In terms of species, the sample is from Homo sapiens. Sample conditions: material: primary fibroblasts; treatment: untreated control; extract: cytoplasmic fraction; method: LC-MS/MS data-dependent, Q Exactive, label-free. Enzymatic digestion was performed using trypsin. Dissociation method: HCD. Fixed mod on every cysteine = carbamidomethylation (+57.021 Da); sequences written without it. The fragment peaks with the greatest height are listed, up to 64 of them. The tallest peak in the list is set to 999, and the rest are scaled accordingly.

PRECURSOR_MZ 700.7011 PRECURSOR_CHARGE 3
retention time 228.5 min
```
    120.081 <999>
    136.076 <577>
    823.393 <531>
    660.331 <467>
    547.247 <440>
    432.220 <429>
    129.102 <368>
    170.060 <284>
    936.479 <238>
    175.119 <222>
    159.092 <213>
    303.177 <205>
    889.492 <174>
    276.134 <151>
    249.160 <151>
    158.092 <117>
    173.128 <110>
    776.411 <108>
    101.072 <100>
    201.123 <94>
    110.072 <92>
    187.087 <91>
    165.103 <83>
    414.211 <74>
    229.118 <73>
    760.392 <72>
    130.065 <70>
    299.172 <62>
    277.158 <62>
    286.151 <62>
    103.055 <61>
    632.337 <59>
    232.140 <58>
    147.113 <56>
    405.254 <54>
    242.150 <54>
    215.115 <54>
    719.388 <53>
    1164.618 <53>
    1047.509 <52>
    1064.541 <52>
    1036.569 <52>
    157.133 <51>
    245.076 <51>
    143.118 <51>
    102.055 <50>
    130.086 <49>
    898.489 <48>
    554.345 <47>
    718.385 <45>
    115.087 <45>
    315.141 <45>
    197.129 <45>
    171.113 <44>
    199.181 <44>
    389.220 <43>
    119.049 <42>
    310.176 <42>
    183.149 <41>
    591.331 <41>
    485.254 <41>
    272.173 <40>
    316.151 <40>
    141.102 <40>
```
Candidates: {"KYLWQGLFQLYLDEAGR": 0.99}
Mods: none | Chemical formula: C100H146N24O26 | Precursor mass error: -1.2 ppm | Matched intensity: 73% | Taxon: Homo sapiens | Neutral mass: 2099.081 Da | Residues the ladder does not order: K1-L3
Ions assigned:
```
    120.081 <999> Imm-F
    136.076 <577> Imm-Y
    823.393 <531> y7
    660.331 <467> y6
    547.247 <440> y5
    432.220 <429> y4
    129.102 <368> ?
    170.060 <284> ?
    936.479 <238> y8
    175.119 <222> y1
    159.092 <213> Imm-W
    303.177 <205> y3
    889.492 <174> b7
    276.134 <151> int FQ
    249.160 <151> ?
    158.092 <117> y1-NH3
    173.128 <110> ?
    776.411 <108> b6
    101.072 <100> Imm-Q
    201.123 <94> int LD-CO
    110.072 <92> ?
    187.087 <91> ?
    165.103 <83> ?
    414.211 <74> y4-H2O
    229.118 <73> int LD
    760.392 <72> ?
    130.065 <70> ?
    299.172 <62> int QGL
    277.158 <62> ?
    286.151 <62> y3-NH3
    103.055 <61> ?
    632.337 <59> ?
    232.140 <58> y2
    147.113 <56> ?
    405.254 <54> b3
    242.150 <54> int QL
    215.115 <54> y2-NH3
    719.388 <53> b5
    1164.618 <53> b9
    1047.509 <52> y9-NH3
    1064.541 <52> y9
    1036.569 <52> b8
    157.133 <51> ?
    245.076 <51> int DE
    143.118 <51> int GL-CO
    102.055 <50> Imm-E
    130.086 <49> ?
    898.489 <48> ?
    554.345 <47> ?
    718.385 <45> ?
    115.087 <45> ?
    315.141 <45> ?
    197.129 <45> ?
    171.113 <44> int GL
    199.181 <44> ?
    389.220 <43> int LFQ
    119.049 <42> ?
    310.176 <42> ?
    183.149 <41> ?
    591.331 <41> b4
    485.254 <41> int LWQG
    272.173 <40> ?
    316.151 <40> ?
    141.102 <40> ?
```